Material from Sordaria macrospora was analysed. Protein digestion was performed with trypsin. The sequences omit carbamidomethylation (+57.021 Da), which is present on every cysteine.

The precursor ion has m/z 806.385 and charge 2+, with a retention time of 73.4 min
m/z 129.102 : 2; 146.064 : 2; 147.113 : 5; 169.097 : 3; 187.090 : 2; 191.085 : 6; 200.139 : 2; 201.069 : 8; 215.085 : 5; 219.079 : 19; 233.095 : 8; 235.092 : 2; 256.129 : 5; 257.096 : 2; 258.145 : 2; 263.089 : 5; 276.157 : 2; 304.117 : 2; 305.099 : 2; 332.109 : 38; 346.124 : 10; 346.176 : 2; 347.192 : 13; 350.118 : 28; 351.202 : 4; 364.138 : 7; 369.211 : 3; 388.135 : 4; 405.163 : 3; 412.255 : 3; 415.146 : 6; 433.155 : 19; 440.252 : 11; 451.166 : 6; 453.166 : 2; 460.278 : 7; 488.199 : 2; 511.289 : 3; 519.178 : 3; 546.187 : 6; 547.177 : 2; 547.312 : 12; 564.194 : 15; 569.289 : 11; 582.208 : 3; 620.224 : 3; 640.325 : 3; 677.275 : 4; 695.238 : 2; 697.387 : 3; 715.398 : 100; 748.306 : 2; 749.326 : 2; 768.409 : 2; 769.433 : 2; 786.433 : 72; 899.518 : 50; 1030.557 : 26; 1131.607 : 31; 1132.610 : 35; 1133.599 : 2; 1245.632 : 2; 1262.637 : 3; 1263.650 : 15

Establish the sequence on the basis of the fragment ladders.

In neutral form, the 2+ precursor at m/z 806.385 has a mass of 1610.755 Da.

Reading the y ions from the C-terminus, with water plus a proton (19.018) as the start:
y1 147.113: +128.095 = K
y2 276.157: +129.044 = E
y3 347.192: +71.035 = A
y4 460.278: +113.086 = L/I
y5 547.312: +87.034 = S
y7 715.398: +168.086 = perhaps A + P (order unknown)
y8 786.433: +71.035 = A
y9 899.518: +113.085 = L/I
y10 1030.557: +131.039 = M
y11 1131.607: +101.050 = T
y12 1262.637: +131.030 = M
Subtract the last y ion from the whole peptide (MH+): 349.13 = perhaps W + Y (order unknown)

b series, reading in from the N-terminus, initial value a proton (1.007):
b2 219.079: +218.072 = perhaps A + M(+15.99), or M + S (order unknown)
b3 350.118: +131.039 = M
b5 582.208: +232.090 = perhaps M + T (order unknown)

Partial sequence: [218.072]MMTMLA[168.086]SLAEK. Mass does not tell L from I, so L stands for either.

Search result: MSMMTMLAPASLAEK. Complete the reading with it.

218.072: MS, 218.073 by calculation
168.086: PA, 168.090 by calculation
The peptide's calculated mass is 1610.754 Da.

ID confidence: high
Matched peaks: 129.102 = y1-H2O, 147.113 = y1, 169.097 = int AP, 191.085 = a2, 201.069 = b2-H2O, 215.085 = int MT-H2O, 219.079 = b2, 233.095 = int MT, 235.092 = int MM-CO, 256.129 = int PAS, 258.145 = y2-H2O, 263.089 = int MM, 276.157 = y2, 332.109 = b3-H2O, 346.124 = int MMT-H2O, 347.192 = y3, 350.118 = b3, 364.138 = int MMT, 369.211 = int PASL, 440.252 = int PASLA, 451.166 = int SMMT, 460.278 = y4, 547.312 = y5, 564.194 = b5-H2O, 569.289 = int PASLAE, 582.208 = b5, 695.238 = b6-H2O, 697.387 = y7-H2O, 715.398 = y7, 786.433 = y8, 899.518 = y9, 1030.557 = y10, 1131.607 = y11, 1132.610 = y11 iso1, 1245.632 = y12-NH3, 1262.637 = y12